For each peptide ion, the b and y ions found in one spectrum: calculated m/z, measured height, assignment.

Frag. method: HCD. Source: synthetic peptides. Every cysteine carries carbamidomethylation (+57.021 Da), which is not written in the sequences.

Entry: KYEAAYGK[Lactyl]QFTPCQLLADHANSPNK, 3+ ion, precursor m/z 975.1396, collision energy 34
147.113 61 y1
358.208 33 y3
421.208 47 b3
445.241 22 y4
492.245 34 b4
559.283 18 y5
563.282 53 b5
630.321 36 y6
726.346 46 b6
767.379 83 y7
783.367 39 b7
882.406 49 y8
953.444 100 y9
983.483 45 b8
985.988 32 b16²⁺
1066.528 91 y10
1111.542 72 b9
1179.612 46 y11
1258.610 26 b10
1359.658 65 b11
1389.153 30 b24²⁺

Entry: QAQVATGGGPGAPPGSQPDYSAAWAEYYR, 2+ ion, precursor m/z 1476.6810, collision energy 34
175.119 52 y1
200.103 73 b2
328.162 100 b3
338.182 27 y2
427.230 22 b4
501.246 81 y3
630.288 33 y4
701.325 62 y5
887.405 43 y6
958.442 42 y7
979.439 63 y17²⁺
1116.511 28 y9
1279.574 83 y10
1491.654 82 y12
1957.871 30 y17

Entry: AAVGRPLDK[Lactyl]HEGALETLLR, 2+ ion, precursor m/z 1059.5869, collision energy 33
143.081 5 b2
175.119 41 y1
242.150 5 b3
288.203 7 y2
455.272 31 b5
502.335 24 y4
652.341 10 b12²⁺
687.860 15 b13²⁺
744.402 9 b14²⁺
780.436 100 b8
808.923 7 b15²⁺
832.454 12 y14²⁺
859.447 15 b16²⁺
872.520 32 y8
972.531 8 b18²⁺
1001.563 7 y9
1138.621 13 y10
1246.654 17 b11
1338.738 87 y11
1453.765 9 y12
1616.839 14 b15
1663.901 37 y14

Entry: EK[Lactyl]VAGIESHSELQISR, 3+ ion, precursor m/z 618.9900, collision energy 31
175.119 100 y1
252.150 1 y4²⁺
262.151 4 y2
279.150 7 b5²⁺
375.235 4 y3
485.259 11 y8²⁺
503.294 3 y4
512.259 2 b9²⁺
528.775 6 y9²⁺
557.293 1 b5
593.297 3 y10²⁺
616.378 3 y5
620.296 4 b11²⁺
649.839 2 y11²⁺
670.377 1 b6
678.349 27 y12²⁺
713.868 41 y13²⁺
745.420 5 y6
763.402 30 y14²⁺
832.452 18 y7
969.511 3 y8
1056.543 8 y9
1185.586 7 y10
1355.691 1 y12

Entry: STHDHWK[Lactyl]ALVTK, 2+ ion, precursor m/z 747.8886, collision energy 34
147.113 39 y1
248.160 100 y2
326.146 14 b3
347.229 28 y3
441.173 19 b4
460.313 18 y4
482.717 44 b7²⁺
518.236 85 b8²⁺
531.350 12 y5
574.778 26 b9²⁺
578.232 19 b5
653.849 19 y10²⁺
731.466 9 y6
764.311 25 b6
917.545 17 y7
964.427 30 b7
1035.464 62 b8
1148.548 46 b9
1169.631 14 y9
1247.617 19 b10

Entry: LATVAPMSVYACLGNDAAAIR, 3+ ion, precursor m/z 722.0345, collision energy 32
175.119 26 y1
185.128 25 b2
286.176 11 b3
288.203 6 y2
359.240 18 y3
385.245 5 b4
430.277 13 y4
456.282 11 b5
501.314 23 y5
530.764 3 y10²⁺
553.334 3 b6
566.282 6 y11²⁺
616.341 15 y6
730.384 22 y7
787.406 100 y8
870.475 12 b9
900.490 29 y9
1033.539 1 b10
1060.520 16 y10
1131.557 17 y11
1264.606 1 b12
1294.621 12 y12
1480.721 4 y14

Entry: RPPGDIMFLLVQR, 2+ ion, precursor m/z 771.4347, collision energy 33
175.119 100 y1
254.161 10 b2
303.178 8 y2
457.731 12 b8²⁺
514.273 14 b9²⁺
515.330 6 y4
523.262 83 b5
570.815 13 b10²⁺
644.858 6 y11²⁺
693.384 77 y12²⁺
767.387 8 b7
775.482 9 y6
906.523 14 y7
914.455 29 b8
1019.607 86 y8
1027.539 38 b9
1134.634 8 y9
1140.623 38 b10
1191.655 9 y10
1239.692 27 b11
1288.708 50 y11
1367.750 28 b12
1385.761 95 y12

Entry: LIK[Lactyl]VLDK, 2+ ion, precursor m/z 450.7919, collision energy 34
147.113 41 y1
227.175 10 b2
262.140 39 y2
337.708 2 y5²⁺
375.224 61 y3
394.250 9 y6²⁺
427.292 16 b3
474.292 37 y4
526.360 6 b4
674.408 100 y5
787.492 39 y6

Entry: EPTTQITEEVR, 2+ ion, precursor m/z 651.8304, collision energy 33
175.119 20 y1
227.103 5 b2
274.187 26 y2
317.164 1 y5²⁺
328.150 1 b3
403.230 13 y3
488.259 1 y8²⁺
532.273 17 y4
557.257 2 b5
587.309 5 y10²⁺
633.320 100 y5
746.404 86 y6
874.463 56 y7
975.511 30 y8
1076.558 27 y9
1173.611 1 y10

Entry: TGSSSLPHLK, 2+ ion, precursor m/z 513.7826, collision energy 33
147.113 61 y1
159.076 53 b2
246.108 15 b3
260.197 26 y2
384.188 5 b8²⁺
391.232 5 y7²⁺
397.256 14 y3
434.748 6 y8²⁺
463.259 4 y9²⁺
494.309 100 y4
607.393 11 y5
694.425 40 y6
767.368 11 b8
781.457 43 y7
868.489 42 y8
880.452 5 b9
925.510 26 y9

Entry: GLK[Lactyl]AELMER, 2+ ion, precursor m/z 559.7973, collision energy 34
171.113 42 b2
175.119 56 y1
304.162 4 y2
371.229 39 b3
435.202 12 y3
442.266 5 b4
474.745 6 y7²⁺
548.286 16 y4
677.329 45 y5
748.366 100 y6
948.482 47 y7

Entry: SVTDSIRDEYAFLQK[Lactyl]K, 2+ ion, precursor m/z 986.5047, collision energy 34
147.113 41 y1
187.108 12 b2
347.229 100 y2
475.287 14 y3
588.372 15 y4
913.452 11 b15²⁺
1003.469 25 b9
1166.532 22 b10
1237.570 51 b11
1384.638 70 b12
1497.722 51 b13
1625.781 62 b14

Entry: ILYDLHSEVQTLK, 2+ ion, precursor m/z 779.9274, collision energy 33
147.113 56 y1
227.175 92 b2
260.197 29 y2
361.245 24 y3
390.239 9 b3
471.256 30 y8²⁺
489.303 14 y4
505.266 29 b4
585.312 27 y10²⁺
588.372 22 y5
666.843 60 y11²⁺
717.414 15 y6
723.385 45 y12²⁺
755.409 25 b6
804.446 49 y7
842.441 6 b7
941.505 100 y8
971.483 23 b8
1070.552 37 b9
1169.616 52 y10
1198.610 16 b10
1299.658 12 b11
1332.679 74 y11